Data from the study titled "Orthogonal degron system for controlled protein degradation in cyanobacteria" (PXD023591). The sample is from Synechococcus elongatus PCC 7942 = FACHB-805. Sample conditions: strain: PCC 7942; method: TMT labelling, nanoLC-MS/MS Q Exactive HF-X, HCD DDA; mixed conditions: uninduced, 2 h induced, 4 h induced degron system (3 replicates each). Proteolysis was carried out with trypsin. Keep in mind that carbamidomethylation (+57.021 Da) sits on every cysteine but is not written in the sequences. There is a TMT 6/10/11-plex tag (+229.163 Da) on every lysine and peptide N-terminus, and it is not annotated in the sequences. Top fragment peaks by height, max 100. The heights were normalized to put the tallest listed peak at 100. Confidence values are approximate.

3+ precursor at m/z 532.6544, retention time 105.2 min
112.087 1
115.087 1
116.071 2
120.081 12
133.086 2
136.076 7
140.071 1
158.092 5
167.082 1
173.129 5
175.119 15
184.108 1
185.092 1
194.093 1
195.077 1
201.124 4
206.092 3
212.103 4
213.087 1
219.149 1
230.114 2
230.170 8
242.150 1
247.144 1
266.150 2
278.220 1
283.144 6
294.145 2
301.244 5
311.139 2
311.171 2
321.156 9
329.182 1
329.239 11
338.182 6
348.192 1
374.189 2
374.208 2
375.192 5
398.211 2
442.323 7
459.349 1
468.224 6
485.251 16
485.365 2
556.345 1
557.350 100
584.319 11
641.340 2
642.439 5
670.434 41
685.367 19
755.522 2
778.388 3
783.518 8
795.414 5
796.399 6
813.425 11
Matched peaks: y1 +R (175.119), y2 +Y (338.182), y3 +F (485.251), y4 +V (584.319), y5 +T (685.367), y6 +Q (813.425), b1 +V (329.239), b2 +L (442.323), b3 +D (557.350), b4 +L (670.434), b5 +L (783.518), y1-17 (158.092), y2-17 (321.156), y3-17 (468.224), y6-18 (795.414), y6-17 (796.399), y6-18^2 (398.211), a1 (301.244), a4 (642.439), a5 (755.522), int. TV-28 (173.129), int. TV (201.124), int. QT-18 (212.103), int. VF-28 (219.149), int. QT (230.114), int. LQ (242.150), int. VF (247.144), int. FY-28 (283.144), int. FY (311.139), int. QTV-18 (311.171), int. QTV (329.182), int. TVF (348.192), immonium R-17 (112.087), immonium F (120.081), immonium Y (136.076), whole tag (230.170)
Candidates:
1) VLDLLQTVFYR, probability 0.99
PTMs: only the fixed ones
Chemical formula: C73[13C]4H123N16[15N]O19
Calculated monoisotopic mass: 1594.9286 Da
Mass error: +8.0 ppm
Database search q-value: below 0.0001
Protein: Geranylgeranyl reductase (Synpcc7942_0385, Q31RA2)
Protein positions: 381-391
Taxon: Synechococcus elongatus
Order not shown by the fragments: none